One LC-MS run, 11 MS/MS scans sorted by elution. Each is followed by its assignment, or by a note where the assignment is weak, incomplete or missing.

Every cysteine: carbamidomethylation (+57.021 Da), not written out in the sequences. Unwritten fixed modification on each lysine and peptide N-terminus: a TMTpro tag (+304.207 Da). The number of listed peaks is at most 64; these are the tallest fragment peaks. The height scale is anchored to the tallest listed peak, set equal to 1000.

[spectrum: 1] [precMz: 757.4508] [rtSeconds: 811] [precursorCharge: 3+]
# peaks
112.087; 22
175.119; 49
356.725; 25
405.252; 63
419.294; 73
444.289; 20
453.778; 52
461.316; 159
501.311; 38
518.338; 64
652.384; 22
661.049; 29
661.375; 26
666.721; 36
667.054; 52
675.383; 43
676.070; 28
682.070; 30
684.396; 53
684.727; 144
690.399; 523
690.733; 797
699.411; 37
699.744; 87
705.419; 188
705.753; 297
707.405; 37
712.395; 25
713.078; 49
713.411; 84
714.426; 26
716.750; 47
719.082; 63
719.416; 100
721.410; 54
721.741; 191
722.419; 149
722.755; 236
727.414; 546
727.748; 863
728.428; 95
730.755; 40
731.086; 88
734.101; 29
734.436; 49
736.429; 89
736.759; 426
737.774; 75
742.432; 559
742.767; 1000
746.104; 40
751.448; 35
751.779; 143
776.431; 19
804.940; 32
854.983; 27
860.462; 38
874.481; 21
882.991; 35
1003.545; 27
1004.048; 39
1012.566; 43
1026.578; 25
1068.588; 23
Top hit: no confident match

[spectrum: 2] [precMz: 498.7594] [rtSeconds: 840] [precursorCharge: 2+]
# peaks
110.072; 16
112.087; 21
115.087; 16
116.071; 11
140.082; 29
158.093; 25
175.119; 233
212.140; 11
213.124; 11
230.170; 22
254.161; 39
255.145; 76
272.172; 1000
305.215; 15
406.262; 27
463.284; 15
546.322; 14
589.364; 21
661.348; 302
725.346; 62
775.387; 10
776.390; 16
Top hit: not identified

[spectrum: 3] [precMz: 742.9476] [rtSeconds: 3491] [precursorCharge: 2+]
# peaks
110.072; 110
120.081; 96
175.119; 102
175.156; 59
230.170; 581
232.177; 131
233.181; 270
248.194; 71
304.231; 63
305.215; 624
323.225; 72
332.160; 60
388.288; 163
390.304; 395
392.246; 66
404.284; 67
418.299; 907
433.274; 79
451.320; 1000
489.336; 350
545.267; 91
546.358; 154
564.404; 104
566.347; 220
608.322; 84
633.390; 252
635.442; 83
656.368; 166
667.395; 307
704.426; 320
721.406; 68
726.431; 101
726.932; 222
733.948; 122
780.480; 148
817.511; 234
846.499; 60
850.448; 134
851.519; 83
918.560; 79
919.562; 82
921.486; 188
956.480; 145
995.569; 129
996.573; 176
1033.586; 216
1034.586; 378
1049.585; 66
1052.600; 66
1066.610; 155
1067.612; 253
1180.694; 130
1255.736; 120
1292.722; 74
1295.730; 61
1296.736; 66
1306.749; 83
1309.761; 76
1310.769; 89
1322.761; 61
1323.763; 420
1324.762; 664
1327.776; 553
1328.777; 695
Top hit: unknown

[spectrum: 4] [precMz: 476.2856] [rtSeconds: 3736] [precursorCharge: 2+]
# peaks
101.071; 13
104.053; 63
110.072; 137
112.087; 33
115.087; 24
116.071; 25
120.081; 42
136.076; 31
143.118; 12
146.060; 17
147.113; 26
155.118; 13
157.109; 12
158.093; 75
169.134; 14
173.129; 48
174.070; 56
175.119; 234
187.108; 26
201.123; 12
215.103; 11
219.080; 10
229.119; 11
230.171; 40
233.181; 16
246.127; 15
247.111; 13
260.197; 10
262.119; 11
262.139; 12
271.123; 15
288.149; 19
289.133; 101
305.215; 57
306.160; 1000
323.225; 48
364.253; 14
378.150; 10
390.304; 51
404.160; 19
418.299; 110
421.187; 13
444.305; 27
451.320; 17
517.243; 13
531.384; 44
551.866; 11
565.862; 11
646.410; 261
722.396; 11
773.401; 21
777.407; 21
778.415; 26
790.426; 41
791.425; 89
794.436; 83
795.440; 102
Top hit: unknown

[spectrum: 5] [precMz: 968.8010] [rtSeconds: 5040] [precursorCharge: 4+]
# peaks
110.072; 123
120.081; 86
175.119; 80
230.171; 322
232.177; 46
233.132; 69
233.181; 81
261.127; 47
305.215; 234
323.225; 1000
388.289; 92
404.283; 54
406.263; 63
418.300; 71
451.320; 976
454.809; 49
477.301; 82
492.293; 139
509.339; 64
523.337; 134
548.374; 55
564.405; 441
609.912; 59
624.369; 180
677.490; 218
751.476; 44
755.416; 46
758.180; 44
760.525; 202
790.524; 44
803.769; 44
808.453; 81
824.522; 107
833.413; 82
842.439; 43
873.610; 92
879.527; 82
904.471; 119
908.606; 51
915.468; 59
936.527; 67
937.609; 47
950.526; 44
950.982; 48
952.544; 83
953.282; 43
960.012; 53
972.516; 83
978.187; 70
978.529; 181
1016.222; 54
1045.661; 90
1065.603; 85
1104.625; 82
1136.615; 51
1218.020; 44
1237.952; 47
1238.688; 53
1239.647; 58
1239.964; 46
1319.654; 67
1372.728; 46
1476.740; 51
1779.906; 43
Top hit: no confident match

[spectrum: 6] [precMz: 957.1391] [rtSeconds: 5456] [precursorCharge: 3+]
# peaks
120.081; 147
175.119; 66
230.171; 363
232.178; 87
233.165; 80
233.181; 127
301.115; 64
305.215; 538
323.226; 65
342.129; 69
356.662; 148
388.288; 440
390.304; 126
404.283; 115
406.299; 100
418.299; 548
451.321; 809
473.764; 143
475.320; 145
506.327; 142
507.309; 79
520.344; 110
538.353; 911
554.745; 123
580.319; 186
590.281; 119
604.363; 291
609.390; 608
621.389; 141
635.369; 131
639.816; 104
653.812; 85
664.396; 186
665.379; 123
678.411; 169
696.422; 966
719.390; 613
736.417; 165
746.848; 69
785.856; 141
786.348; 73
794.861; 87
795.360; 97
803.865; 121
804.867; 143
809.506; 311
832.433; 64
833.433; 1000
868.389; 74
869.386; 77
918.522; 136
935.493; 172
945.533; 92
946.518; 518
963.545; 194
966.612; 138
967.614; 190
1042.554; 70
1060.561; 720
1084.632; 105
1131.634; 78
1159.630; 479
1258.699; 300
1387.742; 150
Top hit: no reliable match

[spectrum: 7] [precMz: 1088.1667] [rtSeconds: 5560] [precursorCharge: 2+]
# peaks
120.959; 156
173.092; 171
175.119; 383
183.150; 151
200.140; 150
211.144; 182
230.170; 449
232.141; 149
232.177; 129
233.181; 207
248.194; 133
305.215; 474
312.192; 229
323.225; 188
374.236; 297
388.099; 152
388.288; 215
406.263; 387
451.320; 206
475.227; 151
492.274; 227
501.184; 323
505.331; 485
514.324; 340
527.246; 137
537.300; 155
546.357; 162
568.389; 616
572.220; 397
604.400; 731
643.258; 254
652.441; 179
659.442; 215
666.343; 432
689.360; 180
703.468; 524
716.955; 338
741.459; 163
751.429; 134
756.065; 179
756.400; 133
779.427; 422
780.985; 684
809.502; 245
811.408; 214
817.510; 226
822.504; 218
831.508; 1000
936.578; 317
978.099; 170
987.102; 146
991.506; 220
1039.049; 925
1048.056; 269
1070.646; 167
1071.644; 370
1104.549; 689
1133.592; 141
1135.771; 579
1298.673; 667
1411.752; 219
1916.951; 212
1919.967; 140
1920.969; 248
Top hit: unassigned

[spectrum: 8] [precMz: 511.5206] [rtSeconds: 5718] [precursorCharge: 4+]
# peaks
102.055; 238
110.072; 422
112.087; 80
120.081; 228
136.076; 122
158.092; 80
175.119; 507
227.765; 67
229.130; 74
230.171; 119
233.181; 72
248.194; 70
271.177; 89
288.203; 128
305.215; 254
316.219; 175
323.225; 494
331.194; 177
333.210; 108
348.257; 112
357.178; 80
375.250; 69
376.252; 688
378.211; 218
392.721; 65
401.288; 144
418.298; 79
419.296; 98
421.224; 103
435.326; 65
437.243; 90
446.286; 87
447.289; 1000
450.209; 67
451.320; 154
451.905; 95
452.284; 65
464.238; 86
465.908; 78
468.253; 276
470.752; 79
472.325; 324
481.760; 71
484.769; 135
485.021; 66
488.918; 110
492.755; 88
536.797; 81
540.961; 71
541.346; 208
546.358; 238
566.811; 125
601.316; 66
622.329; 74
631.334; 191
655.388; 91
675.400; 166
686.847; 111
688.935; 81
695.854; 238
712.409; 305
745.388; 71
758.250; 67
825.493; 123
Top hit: none found

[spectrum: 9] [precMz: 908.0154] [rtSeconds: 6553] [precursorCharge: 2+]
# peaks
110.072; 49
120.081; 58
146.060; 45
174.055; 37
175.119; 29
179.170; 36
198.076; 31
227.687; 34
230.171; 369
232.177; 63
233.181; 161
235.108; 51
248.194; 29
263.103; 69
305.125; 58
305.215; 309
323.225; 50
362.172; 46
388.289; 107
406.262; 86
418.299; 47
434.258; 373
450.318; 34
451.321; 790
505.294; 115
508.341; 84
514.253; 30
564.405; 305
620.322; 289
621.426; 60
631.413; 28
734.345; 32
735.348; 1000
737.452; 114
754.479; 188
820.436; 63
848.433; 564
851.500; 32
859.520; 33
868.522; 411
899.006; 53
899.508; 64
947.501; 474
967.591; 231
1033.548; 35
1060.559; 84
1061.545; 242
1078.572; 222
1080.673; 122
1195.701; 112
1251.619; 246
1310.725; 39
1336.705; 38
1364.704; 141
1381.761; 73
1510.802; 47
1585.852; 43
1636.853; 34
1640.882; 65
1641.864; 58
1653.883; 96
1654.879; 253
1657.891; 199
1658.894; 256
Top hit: not identified

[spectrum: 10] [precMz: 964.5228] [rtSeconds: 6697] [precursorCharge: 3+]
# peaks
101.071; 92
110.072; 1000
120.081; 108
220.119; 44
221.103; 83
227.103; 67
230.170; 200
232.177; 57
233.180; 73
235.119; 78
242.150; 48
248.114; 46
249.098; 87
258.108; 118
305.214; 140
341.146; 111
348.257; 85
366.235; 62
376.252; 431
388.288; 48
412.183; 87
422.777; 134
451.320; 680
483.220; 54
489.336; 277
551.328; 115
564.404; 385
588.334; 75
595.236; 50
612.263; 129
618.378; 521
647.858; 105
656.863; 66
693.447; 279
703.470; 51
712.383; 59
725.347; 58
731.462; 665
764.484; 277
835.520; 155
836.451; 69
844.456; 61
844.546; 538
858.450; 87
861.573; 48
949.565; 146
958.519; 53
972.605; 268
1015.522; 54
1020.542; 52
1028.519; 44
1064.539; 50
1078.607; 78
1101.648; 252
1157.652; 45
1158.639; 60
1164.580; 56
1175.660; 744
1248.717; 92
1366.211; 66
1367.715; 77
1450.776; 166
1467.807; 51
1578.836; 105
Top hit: unknown

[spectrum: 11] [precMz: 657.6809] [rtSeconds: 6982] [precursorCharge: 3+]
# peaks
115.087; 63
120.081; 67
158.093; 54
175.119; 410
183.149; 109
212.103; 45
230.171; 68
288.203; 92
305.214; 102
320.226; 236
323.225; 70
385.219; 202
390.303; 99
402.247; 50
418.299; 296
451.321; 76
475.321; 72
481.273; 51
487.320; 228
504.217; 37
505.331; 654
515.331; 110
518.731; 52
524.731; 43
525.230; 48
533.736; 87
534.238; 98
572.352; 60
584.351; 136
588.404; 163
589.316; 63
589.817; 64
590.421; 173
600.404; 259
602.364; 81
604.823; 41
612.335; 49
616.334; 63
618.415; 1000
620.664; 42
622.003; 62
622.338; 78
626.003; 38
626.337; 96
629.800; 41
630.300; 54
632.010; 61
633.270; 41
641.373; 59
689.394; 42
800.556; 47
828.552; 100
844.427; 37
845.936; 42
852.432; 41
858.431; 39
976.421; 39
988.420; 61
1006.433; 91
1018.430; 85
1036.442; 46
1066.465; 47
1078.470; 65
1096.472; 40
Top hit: unknown

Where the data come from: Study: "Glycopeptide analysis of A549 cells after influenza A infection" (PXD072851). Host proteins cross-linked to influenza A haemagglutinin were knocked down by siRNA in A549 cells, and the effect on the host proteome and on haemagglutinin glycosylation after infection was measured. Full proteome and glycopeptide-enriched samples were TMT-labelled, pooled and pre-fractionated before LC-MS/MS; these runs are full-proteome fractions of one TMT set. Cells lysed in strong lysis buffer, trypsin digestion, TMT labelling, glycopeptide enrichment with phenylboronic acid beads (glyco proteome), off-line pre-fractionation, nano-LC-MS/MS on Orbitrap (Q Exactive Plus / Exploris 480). Enzyme: trypsin. Which fragmentation method? HCD.